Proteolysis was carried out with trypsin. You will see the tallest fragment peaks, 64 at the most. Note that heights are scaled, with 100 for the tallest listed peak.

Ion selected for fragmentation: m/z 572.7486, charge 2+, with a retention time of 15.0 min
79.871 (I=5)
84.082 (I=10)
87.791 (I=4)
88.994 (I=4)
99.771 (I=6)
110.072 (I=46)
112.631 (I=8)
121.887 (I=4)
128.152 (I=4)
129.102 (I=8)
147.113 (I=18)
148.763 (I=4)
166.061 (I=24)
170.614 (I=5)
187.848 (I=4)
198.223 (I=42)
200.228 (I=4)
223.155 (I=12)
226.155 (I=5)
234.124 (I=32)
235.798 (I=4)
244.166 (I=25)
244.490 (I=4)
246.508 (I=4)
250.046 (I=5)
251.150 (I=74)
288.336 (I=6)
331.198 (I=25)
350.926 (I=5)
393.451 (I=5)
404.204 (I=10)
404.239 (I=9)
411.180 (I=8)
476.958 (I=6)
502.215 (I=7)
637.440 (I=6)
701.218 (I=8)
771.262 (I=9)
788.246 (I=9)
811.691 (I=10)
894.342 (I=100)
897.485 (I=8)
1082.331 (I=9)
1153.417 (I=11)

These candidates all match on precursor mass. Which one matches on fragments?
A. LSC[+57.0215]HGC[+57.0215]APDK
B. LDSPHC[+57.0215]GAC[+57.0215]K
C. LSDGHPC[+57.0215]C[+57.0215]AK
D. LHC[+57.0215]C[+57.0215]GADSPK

Answer: D, LHC[+57.0215]C[+57.0215]GADSPK.

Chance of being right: 99%
Annotated peaks: 84.08 [imm(K-17)]; 110.07 [imm(H)]; 129.10 [y1-18]; 147.11 [y1]; 223.16 [a2]; 226.16 [y2-18]; 244.17 [y2]; 251.15 [b2]; 331.20 [y3]; 411.18 [b3]; 894.34 [y8]